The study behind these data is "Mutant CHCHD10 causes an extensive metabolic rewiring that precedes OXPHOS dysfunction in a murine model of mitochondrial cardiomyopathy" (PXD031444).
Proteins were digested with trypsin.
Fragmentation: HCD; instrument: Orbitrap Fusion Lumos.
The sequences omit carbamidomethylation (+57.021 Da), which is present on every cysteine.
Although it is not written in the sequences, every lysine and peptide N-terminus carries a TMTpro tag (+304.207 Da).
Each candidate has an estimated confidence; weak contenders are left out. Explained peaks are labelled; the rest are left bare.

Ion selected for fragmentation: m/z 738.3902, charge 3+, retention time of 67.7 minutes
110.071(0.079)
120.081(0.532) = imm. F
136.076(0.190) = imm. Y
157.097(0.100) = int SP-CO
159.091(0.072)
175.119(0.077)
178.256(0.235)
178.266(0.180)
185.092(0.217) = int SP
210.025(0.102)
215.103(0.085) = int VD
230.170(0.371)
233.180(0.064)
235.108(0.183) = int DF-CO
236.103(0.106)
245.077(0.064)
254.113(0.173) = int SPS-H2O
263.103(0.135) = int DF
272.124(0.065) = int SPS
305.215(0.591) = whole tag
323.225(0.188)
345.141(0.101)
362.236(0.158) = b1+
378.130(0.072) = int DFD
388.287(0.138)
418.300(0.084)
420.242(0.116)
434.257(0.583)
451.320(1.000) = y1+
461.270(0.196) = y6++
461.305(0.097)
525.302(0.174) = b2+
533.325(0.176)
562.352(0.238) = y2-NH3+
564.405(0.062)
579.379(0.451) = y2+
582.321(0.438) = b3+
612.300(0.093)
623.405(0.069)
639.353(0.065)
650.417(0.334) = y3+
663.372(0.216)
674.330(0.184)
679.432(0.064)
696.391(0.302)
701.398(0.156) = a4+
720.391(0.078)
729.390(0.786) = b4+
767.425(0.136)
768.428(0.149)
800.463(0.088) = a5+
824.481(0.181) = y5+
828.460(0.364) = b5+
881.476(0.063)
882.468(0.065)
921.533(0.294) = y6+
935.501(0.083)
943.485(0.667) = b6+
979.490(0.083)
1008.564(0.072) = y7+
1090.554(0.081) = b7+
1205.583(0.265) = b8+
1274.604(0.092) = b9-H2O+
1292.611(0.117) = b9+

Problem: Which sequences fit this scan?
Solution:
- GYGFVDFDSPSSAQK | 90%